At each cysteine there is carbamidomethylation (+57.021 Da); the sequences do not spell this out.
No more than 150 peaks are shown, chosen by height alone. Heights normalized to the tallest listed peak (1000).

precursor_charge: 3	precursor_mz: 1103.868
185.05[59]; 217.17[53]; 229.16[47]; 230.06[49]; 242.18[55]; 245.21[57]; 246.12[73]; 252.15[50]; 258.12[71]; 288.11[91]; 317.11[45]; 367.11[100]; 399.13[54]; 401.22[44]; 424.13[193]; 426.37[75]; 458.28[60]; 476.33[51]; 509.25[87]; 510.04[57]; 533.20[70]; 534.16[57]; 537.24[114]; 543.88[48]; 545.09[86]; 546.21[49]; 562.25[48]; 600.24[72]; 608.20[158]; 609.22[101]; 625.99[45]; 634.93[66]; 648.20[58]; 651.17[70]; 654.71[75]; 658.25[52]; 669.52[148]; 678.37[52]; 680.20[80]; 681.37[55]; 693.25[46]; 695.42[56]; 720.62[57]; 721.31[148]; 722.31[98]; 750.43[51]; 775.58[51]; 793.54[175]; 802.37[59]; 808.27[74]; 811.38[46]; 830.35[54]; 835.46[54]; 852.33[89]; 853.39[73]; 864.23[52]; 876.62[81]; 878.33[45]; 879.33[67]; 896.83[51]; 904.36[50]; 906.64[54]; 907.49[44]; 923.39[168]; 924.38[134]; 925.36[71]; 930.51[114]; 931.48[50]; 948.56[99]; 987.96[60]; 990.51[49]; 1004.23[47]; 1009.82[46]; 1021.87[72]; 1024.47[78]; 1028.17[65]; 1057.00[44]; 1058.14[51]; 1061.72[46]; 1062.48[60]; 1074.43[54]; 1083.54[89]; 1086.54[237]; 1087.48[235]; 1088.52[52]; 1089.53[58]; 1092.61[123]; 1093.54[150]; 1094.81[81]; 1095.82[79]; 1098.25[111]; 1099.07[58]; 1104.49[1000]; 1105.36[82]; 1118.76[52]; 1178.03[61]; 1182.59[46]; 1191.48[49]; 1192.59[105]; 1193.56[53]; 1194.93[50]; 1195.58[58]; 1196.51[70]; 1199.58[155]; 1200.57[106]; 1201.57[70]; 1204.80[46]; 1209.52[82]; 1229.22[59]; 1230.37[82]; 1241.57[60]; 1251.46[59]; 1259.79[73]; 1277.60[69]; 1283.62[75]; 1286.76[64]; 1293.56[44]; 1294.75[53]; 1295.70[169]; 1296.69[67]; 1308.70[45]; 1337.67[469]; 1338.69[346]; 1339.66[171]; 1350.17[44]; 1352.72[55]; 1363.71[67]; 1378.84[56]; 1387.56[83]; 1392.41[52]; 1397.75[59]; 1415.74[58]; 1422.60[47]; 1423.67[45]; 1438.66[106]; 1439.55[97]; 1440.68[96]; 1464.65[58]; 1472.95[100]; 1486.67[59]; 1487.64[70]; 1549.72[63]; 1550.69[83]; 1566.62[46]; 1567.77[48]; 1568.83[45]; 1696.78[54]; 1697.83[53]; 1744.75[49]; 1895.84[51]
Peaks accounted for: y2-NH3 (229.16); b2 (230.06); y2 (246.12); y3 (317.11); b3 (367.11); b4 (424.13); a5 (509.25); y5 (533.20); b5 (537.24); b10(2+) (543.88); b11(2+) (600.24); b6 (608.20); y11(2+) (669.52); y6 (680.20); b7 (721.31); y7 (793.54); b8 (852.33); b9 (923.39); y8 (930.51); y8 iso1 (931.48); b10 (1086.54); y9 (1093.54); b11 (1199.58); b11 iso1 (1200.57); y11 (1337.67); y11 iso1 (1338.69); y24(2+) or a13 (1387.56); b13 (1415.74); y12 (1438.66); y12 iso1 (1439.55); b14 (1486.67); y13-NH3 (1549.72)
Shortlist:
1. DNHGIALMAYISEAQEQTPFYHLFSEAVK (confident)
Formula: C150H221N37O46S
Calculated mass: 3308.5812 Da
Matched intensity: 31%
Cleavages seen: 21 of 28
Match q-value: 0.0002

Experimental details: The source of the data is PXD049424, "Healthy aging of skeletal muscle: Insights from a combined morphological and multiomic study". The specimen is from Homo sapiens. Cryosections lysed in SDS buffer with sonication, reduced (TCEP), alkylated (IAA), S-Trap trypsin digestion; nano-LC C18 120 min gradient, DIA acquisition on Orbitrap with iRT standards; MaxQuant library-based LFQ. The sample: material: skeletal muscle biopsy; clinical group: healthy (no neuromuscular disorder); extract: whole tissue protein lysate, tryptic digest. The digestion used trypsin. How were the spectra acquired? On Orbitrap Fusion Lumos, using HCD. Low-resolution MS/MS; allow 0.5 m/z on fragment masses.